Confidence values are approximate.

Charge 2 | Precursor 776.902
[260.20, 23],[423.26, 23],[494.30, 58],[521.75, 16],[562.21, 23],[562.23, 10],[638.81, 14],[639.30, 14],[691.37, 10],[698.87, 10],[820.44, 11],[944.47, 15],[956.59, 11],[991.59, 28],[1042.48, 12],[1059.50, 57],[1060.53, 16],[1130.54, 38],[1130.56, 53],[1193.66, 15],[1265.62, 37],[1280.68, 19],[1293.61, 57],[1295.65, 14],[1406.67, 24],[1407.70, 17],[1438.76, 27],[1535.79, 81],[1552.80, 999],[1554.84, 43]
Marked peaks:
260.20  y2
423.26  y3
494.30  y4
991.59  y8
1193.66  y10
1280.68  y11
691.37  y12²⁺
1438.76  y13
562.21  b6
944.47  b9
1059.50  b10
1130.54  b11
1293.61  b12
1406.67  b13
1042.48  b10-NH3
521.75  b10-NH3²⁺
1552.80  precursor
Putative IDs:
  NGTSSDLRIDAYLK (firm)
Modified residues: none
Matched intensity: 81%
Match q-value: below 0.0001
Protein's organism: Chryseobacterium nematophagum
Stretches of unproven order: S5-D6, L7-I9

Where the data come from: The sample analysed here came from Chryseobacterium nematophagum. The sample: material: culture supernatant (secreted proteins); genotype: wild type; time: overnight culture; extract: TCA precipitation. Enzymatic digestion was performed using trypsin. Spectrometer: timsTOF HT.